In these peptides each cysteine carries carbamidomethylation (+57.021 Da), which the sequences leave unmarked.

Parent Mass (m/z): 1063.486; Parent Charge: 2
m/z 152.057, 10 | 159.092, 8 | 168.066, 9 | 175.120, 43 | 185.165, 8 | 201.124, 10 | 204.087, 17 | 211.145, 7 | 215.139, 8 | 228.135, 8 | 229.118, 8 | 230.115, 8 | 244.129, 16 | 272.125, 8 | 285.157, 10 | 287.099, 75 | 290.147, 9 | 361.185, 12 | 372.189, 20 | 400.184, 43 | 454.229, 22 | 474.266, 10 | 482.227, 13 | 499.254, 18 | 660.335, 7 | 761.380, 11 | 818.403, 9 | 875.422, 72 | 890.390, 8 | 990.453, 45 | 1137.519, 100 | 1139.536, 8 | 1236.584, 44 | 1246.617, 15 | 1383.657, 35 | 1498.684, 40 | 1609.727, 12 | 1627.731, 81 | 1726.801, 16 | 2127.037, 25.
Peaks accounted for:
m/z 175.12: y1
m/z 201.12: int VE-CO
m/z 228.14: int NL
m/z 229.12: int VE
m/z 285.16: int GNL
m/z 287.10: b3
m/z 290.15: y2
m/z 361.19: y3
m/z 372.19: a4
m/z 400.18: b4
m/z 474.27: y4
m/z 482.23: b5-NH3
m/z 499.25: b5
m/z 660.34: y6
m/z 761.38: y7
m/z 818.40: y8
m/z 875.42: y9
m/z 890.39: b8
m/z 990.45: y10
m/z 1137.52: y11
m/z 1236.58: y12
m/z 1383.66: y13
m/z 1498.68: y14
m/z 1609.73: y15-H2O
m/z 1627.73: y15
m/z 1726.80: y16
Likeliest peptide: DGNLVEDFVFDGGTGEIADR
Certainty: 99%
Runners-up: none
Formula: C91H136N24O35
Intensity explained: 82%
Protein match: L-2-hydroxyglutarate dehydrogenase, mitochondrial (L2hgdh, Q91YP0)
Residues: 413-432
Protein's organism: Mus musculus
Measured neutral mass: 2124.957 Da

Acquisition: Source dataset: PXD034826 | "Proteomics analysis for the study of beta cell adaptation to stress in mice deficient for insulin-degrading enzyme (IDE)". Sample: Mus musculus. Conditions of this sample: strain: NOD; material: pancreatic islets. The peptides result from digestion with trypsin. Instrument for these spectra: timsTOF. The software merged each recognised isotope cluster into one peak at charge 1.